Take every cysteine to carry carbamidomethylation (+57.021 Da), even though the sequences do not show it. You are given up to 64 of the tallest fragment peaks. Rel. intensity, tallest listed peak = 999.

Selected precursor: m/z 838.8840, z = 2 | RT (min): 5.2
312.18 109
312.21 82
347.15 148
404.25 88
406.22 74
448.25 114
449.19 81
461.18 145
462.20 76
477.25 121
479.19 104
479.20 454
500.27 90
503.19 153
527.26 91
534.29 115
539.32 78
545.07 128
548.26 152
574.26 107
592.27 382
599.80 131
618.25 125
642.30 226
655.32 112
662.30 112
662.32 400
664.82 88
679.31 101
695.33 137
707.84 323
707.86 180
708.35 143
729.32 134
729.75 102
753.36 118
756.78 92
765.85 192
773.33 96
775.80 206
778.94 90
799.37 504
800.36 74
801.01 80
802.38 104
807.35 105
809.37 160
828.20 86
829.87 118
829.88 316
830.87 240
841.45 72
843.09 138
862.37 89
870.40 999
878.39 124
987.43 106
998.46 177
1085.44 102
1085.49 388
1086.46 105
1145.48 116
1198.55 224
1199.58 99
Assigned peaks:
m/z 662.32: y5+
m/z 799.37: y6+
m/z 870.40: y7+
m/z 998.46: y8+
m/z 1085.49: y9+
m/z 599.80: y10++
m/z 707.84: y12++
m/z 679.31: b6+
m/z 807.35: b7+
m/z 878.39: b8+
m/z 655.32: y11-H2O++
m/z 829.87: prec-H2O++
Assignment: FDSELSQAHEETQR
Certainty: firm, 99%
PTMs: none
Formula: C69H105N21O28
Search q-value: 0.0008
Source protein: Unconventional myosin-XVIIIa (Myo18a, Q9JMH9)
Position in protein: 1459-1472
Taxon: Mus musculus
Measured neutral mass: 1675.753 Da
Stretches of unproven order: F1-D2, S3-E4, E10-R14

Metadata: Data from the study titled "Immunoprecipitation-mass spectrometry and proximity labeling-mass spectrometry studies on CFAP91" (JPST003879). Organism of origin: Mus musculus. Sample conditions: method: nanoLC-MS/MS, timsTOF Pro. The digesting enzyme was trypsin.